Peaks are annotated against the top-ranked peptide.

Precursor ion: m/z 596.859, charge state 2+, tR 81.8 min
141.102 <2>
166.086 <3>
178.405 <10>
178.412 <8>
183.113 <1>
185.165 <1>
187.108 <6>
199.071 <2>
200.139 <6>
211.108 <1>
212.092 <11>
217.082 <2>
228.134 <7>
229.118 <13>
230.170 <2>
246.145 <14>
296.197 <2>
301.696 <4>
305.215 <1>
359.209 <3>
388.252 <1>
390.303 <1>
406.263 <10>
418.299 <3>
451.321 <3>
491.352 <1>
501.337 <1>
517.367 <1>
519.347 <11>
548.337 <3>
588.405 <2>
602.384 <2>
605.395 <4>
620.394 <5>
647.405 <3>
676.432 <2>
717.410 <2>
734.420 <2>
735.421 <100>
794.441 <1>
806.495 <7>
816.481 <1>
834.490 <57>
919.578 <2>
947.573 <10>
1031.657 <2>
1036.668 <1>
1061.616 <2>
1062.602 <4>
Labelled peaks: 199.071 is int(TD-H2O) | 217.082 is int(TD) | 228.134 is y2-H2O | 229.118 is y2-NH3 | 246.145 is y2 | 305.215 is cleaved tag | 406.263 is b1 | 491.352 is a2 | 501.337 is b2-H2O | 519.347 is b2 | 602.384 is b3-H2O | 620.394 is b3 | 717.410 is b4-H2O | 735.421 is b4 | 806.495 is a5 | 816.481 is b5-H2O | 834.490 is b5 | 919.578 is a6 | 947.573 is b6 | 1061.616 is b7
Call: (+304.21)-TITDVINI
Assignment confidence: secure, 99%
Alternatives: nothing close
Modified residues: a TMTpro tag on the N-terminus | Molecular formula: C47[13C]7H94N10[15N]2O17 | Calculated monoisotopic mass: 1191.7035 Da | Intensity explained: 73% | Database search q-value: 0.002 | Order not shown by the fragments: none

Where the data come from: Sampled organism(s): Homo sapiens. Experimental condition: strain: HCT116; material: cell lysate; extract: soluble fraction after 48-58 °C heat gradient; multiplexed treatments: water control, O-acetyl-ADP-ribose, ADP-ribose, nicotinamide, NAD, AMP (1 mM each). The digest was prepared with trypsin. Acquired on Orbitrap Fusion Lumos with HCD.